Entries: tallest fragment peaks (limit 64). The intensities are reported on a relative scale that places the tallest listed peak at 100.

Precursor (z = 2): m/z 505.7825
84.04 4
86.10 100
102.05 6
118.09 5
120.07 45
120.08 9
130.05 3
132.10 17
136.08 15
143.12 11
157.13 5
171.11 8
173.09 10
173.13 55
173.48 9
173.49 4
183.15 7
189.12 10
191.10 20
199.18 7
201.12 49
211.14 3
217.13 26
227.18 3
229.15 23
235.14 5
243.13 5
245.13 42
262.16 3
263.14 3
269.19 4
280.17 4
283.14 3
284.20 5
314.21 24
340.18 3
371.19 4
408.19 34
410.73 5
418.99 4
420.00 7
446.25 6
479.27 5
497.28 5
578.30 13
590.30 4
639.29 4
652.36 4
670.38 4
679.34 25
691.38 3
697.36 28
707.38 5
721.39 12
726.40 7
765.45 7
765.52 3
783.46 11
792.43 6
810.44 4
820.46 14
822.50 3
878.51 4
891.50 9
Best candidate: SLIPFYVAT 99%
Modified residues: none; Molecular formula: C50H75N9O13; Mass error: +2.0 ppm; Explained intensity: 75%; From protein: Inactive hydroxysteroid dehydrogenase-like protein 1 (HSDL1, Q3SXM5); Protein positions: 245-253; Taxon: Homo sapiens; Measured neutral mass: 1009.550 Da
Labelled peaks:
* 86.10 = Imm-L/I
* 102.05 = y1-H2O
* 120.07 = y1
* 120.08 = Imm-F
* 136.08 = Imm-Y
* 143.12 = internal VA-CO
* 171.11 = internal VA
* 173.09 = y2-H2O
* 173.13 = a2
* 183.15 = internal IP-CO
* 191.10 = y2
* 199.18 = internal LI-CO
* 201.12 = b2
* 211.14 = internal IP
* 217.13 = internal PF-CO
* 227.18 = internal LI
* 235.14 = internal YV-CO
* 245.13 = internal PF
* 263.14 = internal YV
* 314.21 = b3
* 408.19 = internal PFY
* 578.30 = internal PFYVA
* 679.34 = y6-H2O
* 697.36 = y6
* 721.39 = b6
* 792.43 = y7-H2O
* 810.44 = y7
* 820.46 = b7
* 891.50 = b8

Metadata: The origin of the sample is Homo sapiens. Conditions of this sample: run type: fraction series; strain: SK-N-MC expressing HLA-A*02:01; material: cells; health: Ewing sarcoma; treatment: interferon gamma; dose: 100 IU/mL; time: 24 h; extract: HLA class I peptides (bb7.2 immunoprecipitation); fraction: 2. Peptides analyzed as is, no protease digest. How were the spectra acquired? On Orbitrap Fusion, using HCD.